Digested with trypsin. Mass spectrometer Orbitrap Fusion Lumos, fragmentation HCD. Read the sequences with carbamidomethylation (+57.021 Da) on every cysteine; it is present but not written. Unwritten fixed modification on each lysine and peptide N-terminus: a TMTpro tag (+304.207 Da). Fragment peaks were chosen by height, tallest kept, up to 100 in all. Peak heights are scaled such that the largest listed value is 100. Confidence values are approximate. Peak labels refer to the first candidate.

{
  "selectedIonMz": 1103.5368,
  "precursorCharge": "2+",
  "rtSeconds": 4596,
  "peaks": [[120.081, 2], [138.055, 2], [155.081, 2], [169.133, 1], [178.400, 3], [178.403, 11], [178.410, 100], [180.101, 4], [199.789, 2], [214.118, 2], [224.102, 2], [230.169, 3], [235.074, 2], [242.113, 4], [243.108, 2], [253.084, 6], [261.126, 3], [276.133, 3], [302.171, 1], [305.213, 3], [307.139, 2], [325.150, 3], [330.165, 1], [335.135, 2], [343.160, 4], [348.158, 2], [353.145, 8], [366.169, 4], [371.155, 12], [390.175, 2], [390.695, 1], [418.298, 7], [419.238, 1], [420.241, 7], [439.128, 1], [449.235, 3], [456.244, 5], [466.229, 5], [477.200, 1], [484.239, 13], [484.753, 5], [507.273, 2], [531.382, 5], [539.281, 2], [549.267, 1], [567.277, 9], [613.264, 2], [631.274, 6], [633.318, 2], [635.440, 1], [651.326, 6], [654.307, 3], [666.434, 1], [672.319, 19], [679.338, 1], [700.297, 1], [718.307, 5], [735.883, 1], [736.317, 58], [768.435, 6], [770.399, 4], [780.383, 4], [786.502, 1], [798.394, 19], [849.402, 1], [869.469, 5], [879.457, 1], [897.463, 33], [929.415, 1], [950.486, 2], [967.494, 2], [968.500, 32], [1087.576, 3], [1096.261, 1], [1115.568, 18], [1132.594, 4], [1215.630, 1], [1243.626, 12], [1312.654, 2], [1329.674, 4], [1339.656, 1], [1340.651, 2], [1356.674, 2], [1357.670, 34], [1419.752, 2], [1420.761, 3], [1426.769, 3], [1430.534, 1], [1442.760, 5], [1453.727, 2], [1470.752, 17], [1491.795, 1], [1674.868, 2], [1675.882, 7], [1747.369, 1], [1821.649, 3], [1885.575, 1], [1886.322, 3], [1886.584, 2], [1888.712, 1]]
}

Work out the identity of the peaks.
y2 +M[+15.9949]S 253.084
y3 +L 366.169
y7 736.317
y8 +I 849.402
b1 +D 420.241
b2 +S 507.273
b4 +GS 651.326
b5 +F 798.394
b6 +V 897.463
b7 +A 968.500
b8 +F 1115.568
b9 +Q 1243.626
b10 +N 1357.670
b11 +I 1470.752
y2-H2O 235.074
y3-CH4SO 302.171
y3-H2O 348.158
y4-H2O 477.200
y7-CH4SO 672.319
y7-H2O 718.307
b4-H2O 633.318
b5-H2O 780.383
b6-H2O 879.457
b7-H2O 950.486
b10-H2O 1339.656
b10-NH3 1340.651
b11-NH3 1453.727
a5 770.399
a6 869.469
a8 1087.576
a9 1215.630
a10 1329.674
a11 1442.760
int(PG) 155.081
int(PGS-H2O) 224.102
int(PGS) 242.113
int(QN) 243.108
int(LM[+15.9949]) 261.126
int(FQ) 276.133
int(SEL) 330.165
int(PGSE) 371.155
int(FQN) 390.175
int(PGSEL) 484.239
int(PGSELM[+15.9949]) 631.274
F immonium 120.081
intact tag 305.213

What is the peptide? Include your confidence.
  DSGSFVAFQNIPGSELM[+15.9949]S 99%

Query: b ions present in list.
b1, b2, b4, b5, b6, b7, b8, b9, b10 and b11.

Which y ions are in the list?
y2, y3, y7 and y8.

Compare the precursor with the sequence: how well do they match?
We calculate m/z 1103.5365, so the error is +0.3 ppm.